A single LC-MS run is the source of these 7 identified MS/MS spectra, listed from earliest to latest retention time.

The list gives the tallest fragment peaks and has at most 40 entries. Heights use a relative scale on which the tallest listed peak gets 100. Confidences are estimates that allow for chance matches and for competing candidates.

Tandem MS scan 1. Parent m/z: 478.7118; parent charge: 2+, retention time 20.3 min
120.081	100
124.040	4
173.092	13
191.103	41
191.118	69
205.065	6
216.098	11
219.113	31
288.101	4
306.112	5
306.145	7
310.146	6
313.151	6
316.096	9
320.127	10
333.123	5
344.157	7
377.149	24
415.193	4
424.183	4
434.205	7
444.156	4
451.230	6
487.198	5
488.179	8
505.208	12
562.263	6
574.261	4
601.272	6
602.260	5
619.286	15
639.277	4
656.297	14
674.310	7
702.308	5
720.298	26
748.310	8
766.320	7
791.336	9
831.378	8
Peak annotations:
y2 +TA	191.10
b2 +FA	219.11
b3 +S	306.15
b4 +Q	434.21
b5 +Q	562.26
b6 +G	619.29
b7 +M(+15.99)	766.32
y2-18	173.09
y3-18	320.13
y4-18	377.15
y5-18	505.21
y7-64	674.31
y7-18	720.30
y8-18	791.34
b6-18	601.27
b6-17	602.26
b7-18	748.31
a2	191.12
int(GM(+15.99))	205.07
int(SQ)	216.10
int(GM(+15.99)T-18)	288.10
int(GM(+15.99)T)	306.11
int(QGM(+15.99))	333.12
int(SQQ)	344.16
int(ASQQ)	415.19
Imm-F	120.08
Proposed peptide: FASQQGM(+15.99)TA
How sure: very strong

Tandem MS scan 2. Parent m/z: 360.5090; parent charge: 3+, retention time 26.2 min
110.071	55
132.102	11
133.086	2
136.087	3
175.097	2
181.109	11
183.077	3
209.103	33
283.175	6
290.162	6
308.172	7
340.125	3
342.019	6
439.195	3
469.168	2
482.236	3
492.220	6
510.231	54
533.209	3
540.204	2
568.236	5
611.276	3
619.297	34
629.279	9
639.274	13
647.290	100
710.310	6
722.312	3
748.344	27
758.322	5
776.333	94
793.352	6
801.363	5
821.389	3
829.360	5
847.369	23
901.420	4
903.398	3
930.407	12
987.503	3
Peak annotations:
y1 +L	132.10
b6	647.29
b7 +E	776.33
b8 +A	847.37
b6-18	629.28
b7-18	758.32
b8-18	829.36
b9-18	930.41
a6	619.30
Proposed peptide: SEDTLTEATL
How sure: strong

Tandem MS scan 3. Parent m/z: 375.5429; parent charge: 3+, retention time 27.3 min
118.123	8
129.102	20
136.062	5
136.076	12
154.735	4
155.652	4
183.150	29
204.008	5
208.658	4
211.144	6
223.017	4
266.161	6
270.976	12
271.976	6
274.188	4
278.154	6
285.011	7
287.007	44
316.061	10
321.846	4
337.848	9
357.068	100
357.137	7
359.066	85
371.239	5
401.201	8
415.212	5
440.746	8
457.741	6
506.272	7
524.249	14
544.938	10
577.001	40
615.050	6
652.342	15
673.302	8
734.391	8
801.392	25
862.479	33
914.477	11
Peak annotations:
y2 +KM	278.15
y3 +H	415.21
y5 +EE	673.30
y6 +K	801.39
y6^2+	401.20
y7 +L	914.48
y7^2+	457.74
y8^2+ +P	506.27
y8^3+	337.85
b2 +LP	211.14
a2	183.15
Proposed peptide: LPLKEEHKM
How sure: very strong

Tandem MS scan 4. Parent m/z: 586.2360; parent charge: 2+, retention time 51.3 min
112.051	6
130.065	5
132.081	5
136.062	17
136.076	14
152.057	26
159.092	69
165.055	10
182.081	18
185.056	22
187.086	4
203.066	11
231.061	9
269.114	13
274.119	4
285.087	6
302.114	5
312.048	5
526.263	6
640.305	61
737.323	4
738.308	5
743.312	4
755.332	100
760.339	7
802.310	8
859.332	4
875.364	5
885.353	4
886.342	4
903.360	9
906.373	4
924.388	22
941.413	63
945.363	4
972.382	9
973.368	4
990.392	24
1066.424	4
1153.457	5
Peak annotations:
y1 +Y	182.08
y2 +S	269.11
y4 +RT	526.26
y5 +N	640.31
y6 +D	755.33
y7 +W	941.41
b2 +DD	231.06
b6	802.31
b7 +T	903.36
b8 +S	990.39
y6-18	737.32
y6-17	738.31
y7-17	924.39
b7-18	885.35
b7-17	886.34
b8-18	972.38
b8-17	973.37
a2	203.07
a7	875.36
int(DW-28)	274.12
int(DW)	302.11
Imm-Y	136.08
Imm-W	159.09
Proposed peptide: DDWDNRTSY
How sure: very strong

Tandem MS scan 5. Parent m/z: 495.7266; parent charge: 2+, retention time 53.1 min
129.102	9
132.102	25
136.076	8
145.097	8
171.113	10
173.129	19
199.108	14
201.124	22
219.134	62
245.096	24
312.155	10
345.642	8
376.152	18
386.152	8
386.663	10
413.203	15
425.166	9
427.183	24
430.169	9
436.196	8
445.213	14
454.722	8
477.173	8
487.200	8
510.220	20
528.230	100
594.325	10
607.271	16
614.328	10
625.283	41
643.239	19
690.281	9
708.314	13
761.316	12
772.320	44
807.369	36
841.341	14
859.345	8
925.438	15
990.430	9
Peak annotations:
y1 +L	132.10
y2 +S	219.13
b2 +TP	199.11
b4 +VD	413.20
b5 +D	528.23
b6 +P	625.28
b7 +M(+15.99)	772.32
b8 +S	859.35
y2-18	201.12
y4-18	445.21
b5-18	510.22
b6-18	607.27
b8-18	841.34
a2	171.11
int(PM(+15.99))	245.10
int(PVD)	312.16
int(PVDD)	427.18
Proposed peptide: TPVDDPM(+15.99)SL
How sure: strong

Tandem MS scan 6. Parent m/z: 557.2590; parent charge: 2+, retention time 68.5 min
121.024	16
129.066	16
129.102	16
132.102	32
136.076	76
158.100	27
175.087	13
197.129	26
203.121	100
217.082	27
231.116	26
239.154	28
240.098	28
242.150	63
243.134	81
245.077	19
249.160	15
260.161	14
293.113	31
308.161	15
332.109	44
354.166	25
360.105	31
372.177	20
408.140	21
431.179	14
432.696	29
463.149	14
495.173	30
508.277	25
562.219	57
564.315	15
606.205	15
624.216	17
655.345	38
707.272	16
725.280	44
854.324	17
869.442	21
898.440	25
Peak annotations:
y4	508.28
y5 +F	655.35
y7 +DV	869.44
b2 +DE	245.08
b3 +D	360.11
a2	217.08
a3	332.11
Imm-Y	136.08
Proposed peptide: DEDVFPTKY
How sure: very strong

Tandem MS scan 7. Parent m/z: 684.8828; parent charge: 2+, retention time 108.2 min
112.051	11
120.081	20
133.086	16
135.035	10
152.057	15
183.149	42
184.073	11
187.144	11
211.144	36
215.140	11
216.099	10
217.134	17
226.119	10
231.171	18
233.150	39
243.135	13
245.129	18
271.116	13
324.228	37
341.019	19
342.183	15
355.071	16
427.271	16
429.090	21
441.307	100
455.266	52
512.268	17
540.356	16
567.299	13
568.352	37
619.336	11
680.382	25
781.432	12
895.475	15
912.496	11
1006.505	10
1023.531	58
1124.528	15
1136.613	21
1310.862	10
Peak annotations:
y2 +TL	233.15
b5	567.30
b6 +L	680.38
b7 +T	781.43
b8 +N	895.48
b9 +Q	1023.53
b10 +I	1136.61
y2-18	215.14
b9-17	1006.51
int(PLL)	324.23
Proposed peptide: MPQPLLTNQITL
How sure: very strong

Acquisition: The origin of the sample is Homo sapiens. Peptides analyzed as is, no protease digest. Which instrument? Orbitrap Ascend.